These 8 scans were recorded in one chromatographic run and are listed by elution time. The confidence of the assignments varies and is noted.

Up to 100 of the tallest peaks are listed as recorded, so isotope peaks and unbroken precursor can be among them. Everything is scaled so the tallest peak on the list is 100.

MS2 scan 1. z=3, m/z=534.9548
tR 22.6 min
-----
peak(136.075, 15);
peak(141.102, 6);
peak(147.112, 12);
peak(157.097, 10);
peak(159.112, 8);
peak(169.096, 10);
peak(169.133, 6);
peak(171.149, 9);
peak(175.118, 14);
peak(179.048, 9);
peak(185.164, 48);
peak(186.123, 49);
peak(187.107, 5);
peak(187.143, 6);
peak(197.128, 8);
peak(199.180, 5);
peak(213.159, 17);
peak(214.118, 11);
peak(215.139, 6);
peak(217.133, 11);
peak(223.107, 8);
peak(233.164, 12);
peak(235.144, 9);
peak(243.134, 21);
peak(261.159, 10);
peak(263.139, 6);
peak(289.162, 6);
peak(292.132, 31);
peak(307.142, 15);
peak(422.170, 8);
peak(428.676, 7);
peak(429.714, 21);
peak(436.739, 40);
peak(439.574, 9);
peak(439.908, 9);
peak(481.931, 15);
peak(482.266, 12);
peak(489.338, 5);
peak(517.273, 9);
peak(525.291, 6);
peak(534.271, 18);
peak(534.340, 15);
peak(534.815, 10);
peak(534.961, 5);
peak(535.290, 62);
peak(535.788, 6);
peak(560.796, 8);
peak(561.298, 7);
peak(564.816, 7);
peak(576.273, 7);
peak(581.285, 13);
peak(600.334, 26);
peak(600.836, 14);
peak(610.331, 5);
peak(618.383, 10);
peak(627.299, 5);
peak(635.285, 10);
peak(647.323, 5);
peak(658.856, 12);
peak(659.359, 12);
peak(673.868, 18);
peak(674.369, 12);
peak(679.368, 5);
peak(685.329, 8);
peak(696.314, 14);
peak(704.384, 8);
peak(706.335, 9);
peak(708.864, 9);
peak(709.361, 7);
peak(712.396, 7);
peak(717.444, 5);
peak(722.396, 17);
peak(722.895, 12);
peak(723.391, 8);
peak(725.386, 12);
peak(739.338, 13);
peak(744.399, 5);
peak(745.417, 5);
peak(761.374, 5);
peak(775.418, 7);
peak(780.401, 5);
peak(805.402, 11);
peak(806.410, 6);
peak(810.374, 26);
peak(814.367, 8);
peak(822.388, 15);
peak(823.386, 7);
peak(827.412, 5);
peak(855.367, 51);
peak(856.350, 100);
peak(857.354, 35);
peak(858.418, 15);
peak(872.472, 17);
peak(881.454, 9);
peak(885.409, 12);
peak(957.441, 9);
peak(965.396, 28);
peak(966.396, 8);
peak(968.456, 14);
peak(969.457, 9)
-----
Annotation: b8 = 885.409, y1 = 147.112, y5 = 618.383, b7 = 814.367, b6 = 685.329, y6 = 717.444, y4 = 489.338
Best match: DENRGLEAVETLKK via the M+1 peak (confidence 0.65)
Measured neutral mass: 1601.843 Da (M+1 peak)

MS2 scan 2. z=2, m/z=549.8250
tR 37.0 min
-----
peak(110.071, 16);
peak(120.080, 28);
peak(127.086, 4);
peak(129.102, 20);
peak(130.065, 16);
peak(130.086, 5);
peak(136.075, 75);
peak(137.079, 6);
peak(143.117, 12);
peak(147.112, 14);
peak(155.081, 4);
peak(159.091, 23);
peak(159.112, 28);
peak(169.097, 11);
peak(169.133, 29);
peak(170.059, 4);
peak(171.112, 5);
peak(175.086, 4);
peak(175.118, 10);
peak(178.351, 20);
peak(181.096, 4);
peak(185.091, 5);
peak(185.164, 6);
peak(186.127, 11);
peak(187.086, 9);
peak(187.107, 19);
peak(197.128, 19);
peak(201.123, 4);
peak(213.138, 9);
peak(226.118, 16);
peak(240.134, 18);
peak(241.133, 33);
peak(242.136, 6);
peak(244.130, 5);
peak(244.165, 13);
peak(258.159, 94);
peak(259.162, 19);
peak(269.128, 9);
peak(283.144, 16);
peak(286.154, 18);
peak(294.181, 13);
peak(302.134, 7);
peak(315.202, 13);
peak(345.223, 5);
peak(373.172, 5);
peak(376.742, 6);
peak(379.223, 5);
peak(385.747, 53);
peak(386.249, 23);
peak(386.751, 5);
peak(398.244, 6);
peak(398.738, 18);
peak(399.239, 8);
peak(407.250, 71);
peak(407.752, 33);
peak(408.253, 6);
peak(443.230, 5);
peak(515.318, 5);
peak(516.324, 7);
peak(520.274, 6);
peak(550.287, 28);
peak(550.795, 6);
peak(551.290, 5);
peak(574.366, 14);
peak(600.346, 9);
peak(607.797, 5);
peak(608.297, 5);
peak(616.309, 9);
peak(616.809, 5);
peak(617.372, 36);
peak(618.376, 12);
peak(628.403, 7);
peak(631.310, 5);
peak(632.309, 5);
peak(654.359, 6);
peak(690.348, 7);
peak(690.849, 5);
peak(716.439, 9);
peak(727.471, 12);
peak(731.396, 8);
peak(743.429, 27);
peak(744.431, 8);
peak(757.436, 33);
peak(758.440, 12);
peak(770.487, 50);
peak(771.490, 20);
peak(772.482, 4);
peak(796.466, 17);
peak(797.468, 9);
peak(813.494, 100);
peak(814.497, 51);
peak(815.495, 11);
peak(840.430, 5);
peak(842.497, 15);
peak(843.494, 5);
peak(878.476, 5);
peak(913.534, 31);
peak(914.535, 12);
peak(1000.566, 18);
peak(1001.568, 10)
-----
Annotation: y7 = 813.494, a2 = 258.159, y7++ = 407.250, y7 iso1 = 814.497, y5 = 617.372, y7++ iso1 = 407.752, Imm-W = 159.091, a2 iso1 = 259.162, b2 = 286.154, y7-NH3++ = 398.738, y7-NH3 = 796.466, y5 iso1 = 618.376, y7 iso2 = 815.495, y1 = 175.118, y6 = 716.439, y5-NH3 = 600.346, y7-NH3 iso1 = 797.468, y7-NH3++ iso1 = 399.239, y4 = 516.324, y7++ iso2 = 408.253, y7-H2O++ = 398.244, y3 = 345.223
Best match: WVPVTK(carb)LGR (confidence 0.90)
Modified residues: carbamylation on K6 | Precursor error: +0.8 ppm | Intensity explained: 36% | Measured neutral mass: 1097.635 Da

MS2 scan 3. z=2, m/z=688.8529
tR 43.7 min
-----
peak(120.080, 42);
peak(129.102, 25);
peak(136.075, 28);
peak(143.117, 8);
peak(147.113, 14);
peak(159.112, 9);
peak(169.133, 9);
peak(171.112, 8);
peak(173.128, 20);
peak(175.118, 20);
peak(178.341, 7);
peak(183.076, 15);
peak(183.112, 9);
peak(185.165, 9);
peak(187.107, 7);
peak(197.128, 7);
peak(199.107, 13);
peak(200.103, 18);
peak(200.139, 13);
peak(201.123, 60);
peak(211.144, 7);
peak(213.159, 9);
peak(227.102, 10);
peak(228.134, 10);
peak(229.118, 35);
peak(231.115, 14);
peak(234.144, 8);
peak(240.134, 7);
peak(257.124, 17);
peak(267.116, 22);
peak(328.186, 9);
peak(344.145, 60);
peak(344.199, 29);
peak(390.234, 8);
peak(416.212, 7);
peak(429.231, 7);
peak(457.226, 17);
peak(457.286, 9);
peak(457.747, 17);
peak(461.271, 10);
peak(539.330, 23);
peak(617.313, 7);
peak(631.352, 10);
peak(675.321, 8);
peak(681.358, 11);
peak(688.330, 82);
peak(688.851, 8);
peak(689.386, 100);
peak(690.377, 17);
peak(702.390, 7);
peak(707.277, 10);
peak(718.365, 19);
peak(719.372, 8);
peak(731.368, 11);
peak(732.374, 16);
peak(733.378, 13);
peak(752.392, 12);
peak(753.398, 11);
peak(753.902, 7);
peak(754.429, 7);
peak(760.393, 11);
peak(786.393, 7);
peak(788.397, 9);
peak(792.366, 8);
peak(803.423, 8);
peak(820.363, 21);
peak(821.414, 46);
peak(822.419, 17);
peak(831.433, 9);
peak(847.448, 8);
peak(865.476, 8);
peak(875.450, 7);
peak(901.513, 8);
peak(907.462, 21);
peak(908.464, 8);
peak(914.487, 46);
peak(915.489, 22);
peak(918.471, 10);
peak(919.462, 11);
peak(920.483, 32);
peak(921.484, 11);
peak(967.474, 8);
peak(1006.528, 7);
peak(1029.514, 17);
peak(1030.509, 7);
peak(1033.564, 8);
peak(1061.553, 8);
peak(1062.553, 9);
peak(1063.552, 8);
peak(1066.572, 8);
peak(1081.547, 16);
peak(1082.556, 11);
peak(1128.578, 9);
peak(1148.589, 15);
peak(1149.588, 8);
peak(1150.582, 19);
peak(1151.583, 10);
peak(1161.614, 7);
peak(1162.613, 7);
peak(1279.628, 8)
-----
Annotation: a2 = 201.123, b3 = 344.145, y8 = 821.414, b2 = 229.118, y9 = 920.483, int. LVM = 344.199, y1-H2O = 129.102, b4 = 457.226, int. QAG = 257.124, y8 iso1 = 822.419, y11 = 1148.589, y1 = 147.113, y9 iso1 = 921.484, a7 = 760.393, int. AGV = 228.134, y5 = 461.271, y12++ = 631.352, int. DLV = 328.186, b7 = 788.397, y11 iso1 = 1149.588, y10 = 1033.564, y2 = 234.144, y4 = 390.234, a4 = 429.231
Best match: DIDLVMTQAGVSK (confidence 0.90)
Modified residues: none | Precursor error: -7.6 ppm | Intensity explained: 31% | Measured neutral mass: 1375.691 Da

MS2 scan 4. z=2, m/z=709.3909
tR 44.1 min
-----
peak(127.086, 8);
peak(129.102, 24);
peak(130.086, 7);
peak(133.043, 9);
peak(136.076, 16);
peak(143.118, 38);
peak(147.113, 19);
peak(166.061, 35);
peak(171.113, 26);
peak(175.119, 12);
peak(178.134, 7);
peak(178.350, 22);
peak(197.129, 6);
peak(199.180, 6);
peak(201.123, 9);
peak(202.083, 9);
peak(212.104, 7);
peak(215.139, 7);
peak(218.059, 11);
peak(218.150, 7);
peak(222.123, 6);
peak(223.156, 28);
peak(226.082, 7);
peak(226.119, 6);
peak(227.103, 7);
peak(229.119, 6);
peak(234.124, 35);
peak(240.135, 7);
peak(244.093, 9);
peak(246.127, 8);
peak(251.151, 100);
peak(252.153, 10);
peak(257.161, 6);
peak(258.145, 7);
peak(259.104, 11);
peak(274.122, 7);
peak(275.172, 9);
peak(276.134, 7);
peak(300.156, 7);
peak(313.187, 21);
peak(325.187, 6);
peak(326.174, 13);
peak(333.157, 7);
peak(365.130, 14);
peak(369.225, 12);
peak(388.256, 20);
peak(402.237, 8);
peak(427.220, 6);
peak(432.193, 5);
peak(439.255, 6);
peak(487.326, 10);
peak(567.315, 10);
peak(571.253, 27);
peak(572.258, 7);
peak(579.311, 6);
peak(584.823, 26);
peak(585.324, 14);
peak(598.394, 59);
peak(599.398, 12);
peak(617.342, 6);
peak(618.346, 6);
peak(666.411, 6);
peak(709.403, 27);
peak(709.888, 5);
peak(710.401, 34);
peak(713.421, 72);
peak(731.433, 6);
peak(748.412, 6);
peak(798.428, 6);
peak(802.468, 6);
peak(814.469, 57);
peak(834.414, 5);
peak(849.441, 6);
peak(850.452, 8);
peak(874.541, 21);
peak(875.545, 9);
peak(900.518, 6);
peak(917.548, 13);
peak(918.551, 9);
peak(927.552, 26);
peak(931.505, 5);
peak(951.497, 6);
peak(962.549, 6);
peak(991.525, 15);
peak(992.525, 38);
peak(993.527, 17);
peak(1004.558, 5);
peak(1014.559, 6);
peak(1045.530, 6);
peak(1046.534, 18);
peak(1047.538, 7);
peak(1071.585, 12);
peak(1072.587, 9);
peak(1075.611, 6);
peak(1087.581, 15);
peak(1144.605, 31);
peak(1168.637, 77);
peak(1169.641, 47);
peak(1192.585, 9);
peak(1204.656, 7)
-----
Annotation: a2 = 143.118, b2 = 171.113, y1-H2O = 129.102, y1 = 147.113, y7 = 917.548, y7 iso1 = 918.551, y6-NH3++ = 402.237, b3 = 300.156, y1-NH3 = 130.086, y7-NH3 = 900.518
Best match: AVENSPFLEK(carb)LK (confidence 0.40)
Measured neutral mass: 1416.767 Da

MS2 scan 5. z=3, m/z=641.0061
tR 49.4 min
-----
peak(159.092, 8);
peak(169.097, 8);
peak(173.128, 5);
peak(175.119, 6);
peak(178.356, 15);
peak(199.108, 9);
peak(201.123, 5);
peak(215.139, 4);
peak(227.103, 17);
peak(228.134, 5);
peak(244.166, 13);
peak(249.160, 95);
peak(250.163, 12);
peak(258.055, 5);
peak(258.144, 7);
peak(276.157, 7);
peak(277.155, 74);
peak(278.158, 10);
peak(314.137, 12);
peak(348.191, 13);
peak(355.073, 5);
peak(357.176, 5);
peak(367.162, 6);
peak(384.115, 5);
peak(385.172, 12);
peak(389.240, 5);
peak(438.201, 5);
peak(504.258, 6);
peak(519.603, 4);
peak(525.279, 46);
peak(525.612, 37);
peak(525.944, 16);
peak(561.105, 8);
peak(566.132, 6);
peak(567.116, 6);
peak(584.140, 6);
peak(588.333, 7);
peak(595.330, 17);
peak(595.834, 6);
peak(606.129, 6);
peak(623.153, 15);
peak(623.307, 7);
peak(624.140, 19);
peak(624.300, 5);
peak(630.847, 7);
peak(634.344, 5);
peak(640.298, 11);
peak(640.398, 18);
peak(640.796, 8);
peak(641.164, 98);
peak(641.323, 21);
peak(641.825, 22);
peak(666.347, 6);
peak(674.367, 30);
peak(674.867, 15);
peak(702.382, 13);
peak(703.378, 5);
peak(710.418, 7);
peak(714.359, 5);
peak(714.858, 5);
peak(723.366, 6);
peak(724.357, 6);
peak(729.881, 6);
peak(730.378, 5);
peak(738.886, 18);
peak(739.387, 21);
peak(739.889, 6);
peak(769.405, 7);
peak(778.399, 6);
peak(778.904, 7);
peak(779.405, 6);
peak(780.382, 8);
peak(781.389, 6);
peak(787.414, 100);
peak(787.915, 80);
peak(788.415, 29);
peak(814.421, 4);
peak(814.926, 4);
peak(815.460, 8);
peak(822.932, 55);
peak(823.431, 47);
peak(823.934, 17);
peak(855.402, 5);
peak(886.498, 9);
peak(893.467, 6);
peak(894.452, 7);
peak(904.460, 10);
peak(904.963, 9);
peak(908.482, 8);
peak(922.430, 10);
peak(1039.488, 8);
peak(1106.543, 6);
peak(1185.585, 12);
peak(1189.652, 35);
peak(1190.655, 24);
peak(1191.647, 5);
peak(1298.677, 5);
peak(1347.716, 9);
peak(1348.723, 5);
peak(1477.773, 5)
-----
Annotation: nothing assigned
Best match: not identified
Measured neutral mass: 1919.996 Da

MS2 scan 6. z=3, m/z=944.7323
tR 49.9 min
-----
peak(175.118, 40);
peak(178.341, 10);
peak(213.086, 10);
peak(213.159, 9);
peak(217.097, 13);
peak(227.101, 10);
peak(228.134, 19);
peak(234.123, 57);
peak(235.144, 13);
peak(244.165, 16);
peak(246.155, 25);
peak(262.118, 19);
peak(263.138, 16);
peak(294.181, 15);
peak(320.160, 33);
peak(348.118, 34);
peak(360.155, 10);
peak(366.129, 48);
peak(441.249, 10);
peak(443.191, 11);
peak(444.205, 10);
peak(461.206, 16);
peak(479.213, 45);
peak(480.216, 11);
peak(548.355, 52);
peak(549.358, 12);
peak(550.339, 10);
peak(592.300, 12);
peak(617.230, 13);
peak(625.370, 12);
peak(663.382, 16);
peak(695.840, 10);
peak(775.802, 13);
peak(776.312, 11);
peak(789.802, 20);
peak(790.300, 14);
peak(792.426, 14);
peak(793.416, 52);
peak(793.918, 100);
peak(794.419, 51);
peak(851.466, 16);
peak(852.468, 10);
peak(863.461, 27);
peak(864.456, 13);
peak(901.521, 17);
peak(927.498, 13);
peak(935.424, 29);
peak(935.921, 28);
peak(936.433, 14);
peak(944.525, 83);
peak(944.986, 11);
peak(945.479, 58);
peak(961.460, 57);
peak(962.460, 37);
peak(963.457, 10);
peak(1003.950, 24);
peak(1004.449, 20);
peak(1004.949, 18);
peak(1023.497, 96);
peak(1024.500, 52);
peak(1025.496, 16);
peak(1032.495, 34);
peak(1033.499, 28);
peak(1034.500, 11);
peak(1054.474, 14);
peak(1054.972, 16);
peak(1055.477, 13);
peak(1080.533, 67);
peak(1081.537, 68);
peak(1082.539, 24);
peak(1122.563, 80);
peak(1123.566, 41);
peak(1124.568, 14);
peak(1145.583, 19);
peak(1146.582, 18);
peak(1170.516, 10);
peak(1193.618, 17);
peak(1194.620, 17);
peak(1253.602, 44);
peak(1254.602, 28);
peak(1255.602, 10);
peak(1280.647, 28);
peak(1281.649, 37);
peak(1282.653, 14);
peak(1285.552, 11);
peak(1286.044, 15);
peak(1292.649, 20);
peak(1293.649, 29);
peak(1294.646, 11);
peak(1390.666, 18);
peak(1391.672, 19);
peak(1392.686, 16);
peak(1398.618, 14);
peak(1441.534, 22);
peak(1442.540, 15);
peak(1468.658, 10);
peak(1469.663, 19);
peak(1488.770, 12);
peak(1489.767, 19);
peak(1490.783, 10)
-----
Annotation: y8 = 1023.497, y9 = 1122.563, a2 = 234.123, y8 iso1 = 1024.500, y4 = 548.355, int. YSD = 366.129, y10 = 1253.602, y9 iso1 = 1123.566, y1 = 175.118, int. YSD-H2O = 348.118, y16++ = 935.424, y16++ iso1 = 935.921, y10 iso1 = 1254.602, y7 = 863.461, y17++ = 1003.950, b13 = 1441.534, y17++ iso1 = 1004.449, b14++ = 789.802, y11 iso1 = 1391.672, b2 = 262.118, y17++ iso2 = 1004.949, y11 = 1390.666, y5 = 663.382, y18++ iso1 = 1054.972, y11 iso2 = 1392.686, y8 iso2 = 1025.496, y22++ iso1 = 1286.044, b13 iso1 = 1442.540, y6 = 792.426, y18++ = 1054.474, b14++ iso1 = 790.300, y9 iso2 = 1124.568, y18++ iso2 = 1055.477, y4 iso1 = 549.358, y22++ = 1285.552, y11++ = 695.840, y10 iso2 = 1255.602, y20++ = 1170.516
Best match: NFDDTMTHGGYSDHMVC(cam)AEDFIIR via the M+1 peak (confidence 0.99)
Modified residues: carbamidomethylation on C17 | Intensity explained: 42% | Measured neutral mass: 2831.175 Da (M+1 peak)

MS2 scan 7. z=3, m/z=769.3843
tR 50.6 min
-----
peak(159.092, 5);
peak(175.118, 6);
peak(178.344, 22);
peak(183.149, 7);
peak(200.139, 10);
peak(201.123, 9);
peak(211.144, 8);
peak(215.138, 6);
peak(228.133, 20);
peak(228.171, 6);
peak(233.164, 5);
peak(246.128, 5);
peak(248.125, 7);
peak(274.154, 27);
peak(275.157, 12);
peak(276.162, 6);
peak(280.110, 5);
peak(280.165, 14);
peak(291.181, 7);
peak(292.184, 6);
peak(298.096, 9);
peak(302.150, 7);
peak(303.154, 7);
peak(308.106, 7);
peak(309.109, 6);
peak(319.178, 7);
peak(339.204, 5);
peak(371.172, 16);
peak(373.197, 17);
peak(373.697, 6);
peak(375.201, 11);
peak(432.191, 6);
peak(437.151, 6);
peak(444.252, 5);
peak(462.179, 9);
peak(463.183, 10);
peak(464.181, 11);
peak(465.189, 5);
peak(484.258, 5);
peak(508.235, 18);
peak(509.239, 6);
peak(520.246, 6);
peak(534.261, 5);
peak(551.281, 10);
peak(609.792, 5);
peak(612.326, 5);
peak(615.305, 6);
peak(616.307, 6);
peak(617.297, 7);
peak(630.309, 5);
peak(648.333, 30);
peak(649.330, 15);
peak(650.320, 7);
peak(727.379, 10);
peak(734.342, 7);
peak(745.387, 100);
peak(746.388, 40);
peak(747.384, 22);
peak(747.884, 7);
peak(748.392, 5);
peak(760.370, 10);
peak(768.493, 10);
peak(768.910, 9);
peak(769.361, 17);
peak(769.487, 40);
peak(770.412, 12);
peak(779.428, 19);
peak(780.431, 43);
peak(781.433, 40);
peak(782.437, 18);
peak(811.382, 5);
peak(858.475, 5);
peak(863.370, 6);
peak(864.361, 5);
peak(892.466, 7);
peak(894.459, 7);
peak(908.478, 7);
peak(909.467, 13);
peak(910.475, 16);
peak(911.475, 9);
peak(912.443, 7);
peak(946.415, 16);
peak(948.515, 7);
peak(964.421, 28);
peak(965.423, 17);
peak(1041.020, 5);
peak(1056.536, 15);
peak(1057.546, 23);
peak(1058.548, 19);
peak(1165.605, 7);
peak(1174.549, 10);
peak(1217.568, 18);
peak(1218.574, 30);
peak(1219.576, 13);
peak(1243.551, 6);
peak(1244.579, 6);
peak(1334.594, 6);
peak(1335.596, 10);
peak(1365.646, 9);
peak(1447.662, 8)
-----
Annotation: y7 = 745.387, y7 iso1 = 746.388, y6 = 648.333, b8 = 964.421, b4 = 508.235, b8 iso1 = 965.423, y7++ = 373.197, int. C(cam)PL = 371.172, b8-H2O = 946.415, b10 = 1174.549, y7-H2O = 727.379, b11 iso1 = 1335.596, y5 = 551.281, b2 = 298.096, b12 = 1447.662, b6 = 734.342, b7++ = 432.191, b11 = 1334.594, b4 iso1 = 509.239, y7++ iso1 = 373.697, b7 = 863.370, y8 = 858.475, y5-NH3 = 534.261, int. PLC(cam)L = 484.258
Best match: HC(cam)PLPEETPLC(cam)LIPPPSGYK via the M+1 peak (confidence 0.99)
Modified residues: carbamidomethylation on C2 and carbamidomethylation on C11 | Intensity explained: 32% | Measured neutral mass: 2305.131 Da (M+1 peak)

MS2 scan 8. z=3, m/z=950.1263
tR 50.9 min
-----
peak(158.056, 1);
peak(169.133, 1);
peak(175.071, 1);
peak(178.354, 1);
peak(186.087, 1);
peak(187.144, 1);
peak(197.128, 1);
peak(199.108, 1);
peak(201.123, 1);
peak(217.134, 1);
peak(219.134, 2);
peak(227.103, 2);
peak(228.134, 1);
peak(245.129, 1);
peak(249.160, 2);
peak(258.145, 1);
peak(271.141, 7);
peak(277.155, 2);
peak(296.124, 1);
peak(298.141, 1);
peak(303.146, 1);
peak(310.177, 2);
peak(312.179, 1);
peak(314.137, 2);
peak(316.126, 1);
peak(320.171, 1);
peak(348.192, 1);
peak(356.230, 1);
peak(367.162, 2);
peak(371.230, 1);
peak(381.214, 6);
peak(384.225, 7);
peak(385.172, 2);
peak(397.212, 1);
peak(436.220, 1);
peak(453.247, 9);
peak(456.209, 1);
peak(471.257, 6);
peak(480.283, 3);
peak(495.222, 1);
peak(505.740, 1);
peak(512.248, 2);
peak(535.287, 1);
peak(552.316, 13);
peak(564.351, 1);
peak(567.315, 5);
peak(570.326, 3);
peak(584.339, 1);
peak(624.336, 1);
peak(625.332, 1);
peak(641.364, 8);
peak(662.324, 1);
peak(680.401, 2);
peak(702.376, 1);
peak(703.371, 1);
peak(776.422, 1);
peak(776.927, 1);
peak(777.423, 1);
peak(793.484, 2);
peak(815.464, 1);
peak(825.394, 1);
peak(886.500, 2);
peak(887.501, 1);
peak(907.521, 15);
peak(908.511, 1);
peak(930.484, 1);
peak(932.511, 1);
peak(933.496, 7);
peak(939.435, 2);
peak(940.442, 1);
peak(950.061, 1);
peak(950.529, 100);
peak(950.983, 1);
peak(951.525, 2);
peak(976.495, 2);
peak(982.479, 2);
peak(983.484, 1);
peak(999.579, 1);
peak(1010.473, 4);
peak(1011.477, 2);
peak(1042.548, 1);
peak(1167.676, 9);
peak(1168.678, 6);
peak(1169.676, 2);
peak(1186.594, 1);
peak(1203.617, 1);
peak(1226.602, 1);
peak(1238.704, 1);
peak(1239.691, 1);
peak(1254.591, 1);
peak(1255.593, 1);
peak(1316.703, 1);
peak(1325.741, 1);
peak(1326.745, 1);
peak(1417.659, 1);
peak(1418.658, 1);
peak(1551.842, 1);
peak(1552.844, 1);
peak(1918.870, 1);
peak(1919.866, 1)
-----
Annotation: b9 = 1010.473, b9 iso1 = 1011.477, a9 = 982.479, b8 = 939.435, y2 = 219.134, b11 = 1254.591, a9 iso1 = 983.484, b9++ = 505.740, b11 iso1 = 1255.593, b6 = 662.324, b12 = 1417.659, b18 iso1 = 1919.866, b7 = 825.394, b8 iso1 = 940.442, b18 = 1918.870, b12 iso1 = 1418.658, y2-H2O = 201.123, y9 = 930.484, a11 = 1226.602, b2-NH3 = 303.146, b2 = 320.171
Best match: YRPSSAYNAPFYTTNGGAPVSNNISSL (confidence 0.90)
Modified residues: none | Precursor error: +3.7 ppm | Intensity explained: 8% | Measured neutral mass: 2847.357 Da | Termini: one end was not made by the enzyme

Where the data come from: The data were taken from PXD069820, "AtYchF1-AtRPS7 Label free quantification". Sampled organism(s): Arabidopsis thaliana. Experimental condition: material: whole seedlings; time: 11 days old. The enzyme used for digestion was trypsin. Instrument and fragmentation method: Orbitrap Fusion Lumos, HCD.